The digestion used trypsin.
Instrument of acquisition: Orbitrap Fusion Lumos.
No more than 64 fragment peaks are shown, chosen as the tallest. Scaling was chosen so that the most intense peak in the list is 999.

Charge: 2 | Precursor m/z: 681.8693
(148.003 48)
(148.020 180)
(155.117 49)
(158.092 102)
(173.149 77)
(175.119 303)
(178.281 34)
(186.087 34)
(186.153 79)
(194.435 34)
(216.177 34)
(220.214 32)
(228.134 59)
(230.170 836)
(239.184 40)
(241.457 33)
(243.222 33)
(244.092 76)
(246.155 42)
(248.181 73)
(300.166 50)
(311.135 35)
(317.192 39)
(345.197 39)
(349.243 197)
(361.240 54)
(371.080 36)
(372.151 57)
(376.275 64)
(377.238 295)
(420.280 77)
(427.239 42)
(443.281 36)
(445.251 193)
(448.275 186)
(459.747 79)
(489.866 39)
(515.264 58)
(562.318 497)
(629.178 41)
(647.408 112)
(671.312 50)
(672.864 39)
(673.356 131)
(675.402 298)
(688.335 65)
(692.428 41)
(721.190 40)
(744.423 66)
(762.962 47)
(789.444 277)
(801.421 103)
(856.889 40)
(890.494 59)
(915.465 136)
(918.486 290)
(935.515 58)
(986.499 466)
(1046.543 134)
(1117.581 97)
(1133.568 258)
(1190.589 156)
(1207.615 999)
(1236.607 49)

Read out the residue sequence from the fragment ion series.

The 2+ precursor at m/z 681.8693 corresponds to a neutral mass of 1361.724 Da.

y series, read from the C-terminus, beginning at water plus a proton (19.018):
y1 175.119: +156.101 = R
y2 246.155: +71.036 = A
y3 317.192: +71.037 = A
y4 445.251: +128.059 = Q
y6 688.335: +243.084 = possibly D + Q, or E + N, or G + W
y7 801.421: +113.086 = L/I
y8 915.465: +114.044 = N
y9 986.499: +71.034 = A
Gap from the last y ion to MH+: 376.23 = F with the terminal +229.16

b ladder as read from the N-terminus, with a proton (1.007) as the base:
b1 377.238: +376.231 = F with the terminal +229.16
b2 448.275: +71.037 = A
b3 562.318: +114.043 = N
b4 675.402: +113.084 = L/I
b5 789.444: +114.042 = N
b6 918.486: +129.042 = E
b7 1046.543: +128.057 = Q
b8 1117.581: +71.038 = A
From the last b ion up to MH+ less water: 227.14 = possibly A + R, or L/I + N, or Q + V

The spectrum is assigned to (+229.16)-FANLNEQAAR, calculated mass 1361.725 Da. Caveat: nothing in these steps tells L from I.

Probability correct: 0.99
Labelled peaks: {"y1-NH3": 158.092, "y1": 175.119, "int AN": 186.087, "int NL": 228.134, "intact tag": 230.170, "int NE": 244.092, "y2": 246.155, "y3-NH3": 300.166, "y3": 317.192, "a1": 349.243, "int NEQ": 372.151, "b1": 377.238, "a2": 420.280, "y4-H2O": 427.239, "y4": 445.251, "b2": 448.275, "b3": 562.318, "a4": 647.408, "y6-NH3": 671.312, "p-H2O 2+": 672.864, "p-NH3 2+": 673.356, "b4": 675.402, "y6": 688.335, "b5": 789.444, "y7": 801.421, "a6": 890.494, "y8": 915.465, "b6": 918.486, "y9": 986.499, "b7": 1046.543, "b8": 1117.581}